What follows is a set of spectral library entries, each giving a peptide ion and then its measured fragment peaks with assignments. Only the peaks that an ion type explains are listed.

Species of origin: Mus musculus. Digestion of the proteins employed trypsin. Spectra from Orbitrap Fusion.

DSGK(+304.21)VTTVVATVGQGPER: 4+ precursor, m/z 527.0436
173.129,"2693" VT-CO internal
175.072,"1189" a2
175.119,"3430" y1
185.056,"2139" b2-H2O
186.087,"837" GQ internal
199.144,"888" VV internal
201.111,"1301" y3++
201.124,"1787" VT internal
203.067,"1250" b2
242.078,"2086" b3-H2O
284.646,"1334" y5-H2O++
304.163,"858" y2
305.215,"4016" intact tag
384.189,"1166" y3-NH3
401.215,"2194" y3
441.210,"1576" y4-NH3
458.237,"7153" y4
488.277,"879" b7-H2O++
490.333,"1942" GK(+304.21) internal
569.270,"1205" y5-NH3
577.365,"1893" SGK(+304.21) internal
586.296,"1731" y5
589.401,"1075" GK(+304.21)V internal
626.291,"1606" y6-NH3
643.318,"10000" y6
692.392,"3699" b4
742.387,"1544" y7
791.462,"1421" b5
843.435,"1466" y8
914.473,"2783" y9
1013.540,"1782" y10
ID confidence: 0.99

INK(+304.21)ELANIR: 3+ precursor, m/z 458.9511
158.093,"1340" y1-NH3
175.119,"4587" y1
186.088,"2120" AN internal
200.140,"2546" a2
211.108,"1957" b2-NH3
215.140,"894" EL-CO internal
228.135,"2817" b2
243.135,"667" EL internal
271.177,"2297" y2-NH3
288.204,"1294" y2
299.172,"1575" LAN internal
305.215,"8447" intact tag
330.723,"840" b3++
385.220,"1771" y3-NH3
402.247,"2191" y3
456.258,"923" y4-NH3
473.284,"10000" y4
547.354,"4341" NK(+304.21) internal
562.353,"1462" K(+304.21)E internal
574.361,"1525" y7++
586.368,"7705" y5
631.379,"2058" y8++
676.396,"1766" NK(+304.21)E internal
697.401,"1539" y6-H2O
715.411,"4941" y6
ID confidence: 0.99

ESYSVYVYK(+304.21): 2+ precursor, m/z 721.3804
136.076,"10000" immonium Y
159.113,"570" SV-CO internal
187.108,"492" SV internal
189.088,"552" a2
199.072,"1573" b2-H2O
217.083,"1311" b2
223.108,"1498" SY-CO internal
233.093,"3105" SY-H2O internal
235.145,"1576" VY-CO internal
251.104,"1211" SY internal
263.140,"960" VY internal
305.216,"777" intact tag
320.125,"1587" SYS-H2O internal
332.162,"1231" YSV-H2O internal
338.136,"516" SYS internal
350.172,"572" YSV internal
362.136,"1617" b3-H2O
380.146,"488" b3
449.168,"1921" b4-H2O
451.322,"4382" y1
614.385,"6340" y2
713.454,"2414" y3
876.517,"2629" y4
ID confidence: 0.99